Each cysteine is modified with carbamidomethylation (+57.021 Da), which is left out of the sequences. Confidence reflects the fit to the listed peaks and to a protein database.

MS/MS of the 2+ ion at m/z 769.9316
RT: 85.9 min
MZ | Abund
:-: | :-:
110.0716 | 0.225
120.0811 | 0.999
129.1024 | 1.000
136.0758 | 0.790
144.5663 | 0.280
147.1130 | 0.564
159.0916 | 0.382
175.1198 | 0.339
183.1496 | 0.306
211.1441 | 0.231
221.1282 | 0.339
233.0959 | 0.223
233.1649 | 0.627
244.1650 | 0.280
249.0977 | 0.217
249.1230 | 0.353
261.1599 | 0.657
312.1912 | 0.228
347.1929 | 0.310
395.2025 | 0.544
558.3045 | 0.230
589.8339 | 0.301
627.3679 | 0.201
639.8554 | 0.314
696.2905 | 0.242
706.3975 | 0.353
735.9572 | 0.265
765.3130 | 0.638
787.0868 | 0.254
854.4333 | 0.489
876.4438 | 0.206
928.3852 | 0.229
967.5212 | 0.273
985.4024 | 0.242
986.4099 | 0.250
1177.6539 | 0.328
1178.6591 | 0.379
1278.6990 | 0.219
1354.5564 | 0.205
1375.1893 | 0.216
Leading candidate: IFTPLLHQIEAEK
Est. probability: 99%
Mods: none
Chemical formula: C72H115N17O20
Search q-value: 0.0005
Residues whose order the peaks leave open: I1-F2, P4-L5, H7-E10, A11-E12
Peak labels: 129.10 [y1-H2O]; 120.08 [imm. F]; 261.16 [b2]; 233.16 [a2]; 147.11 [y1]; 854.43 [y7]; 1178.66 [y10 isotope]; 1177.65 [y10]; 639.86 [y11^2]; 347.19 [y3]; 967.52 [y8]; 312.19 [int TPL]; 110.07 [imm. H]; 1278.70 [y11]

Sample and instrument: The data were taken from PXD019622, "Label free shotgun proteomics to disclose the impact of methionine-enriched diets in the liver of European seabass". Biological source: Dicentrarchus labrax. Experimental condition: material: liver; time: 85 days of feeding. Proteins were subjected to digestion with trypsin. The experiment used Q Exactive as its mass spectrometer.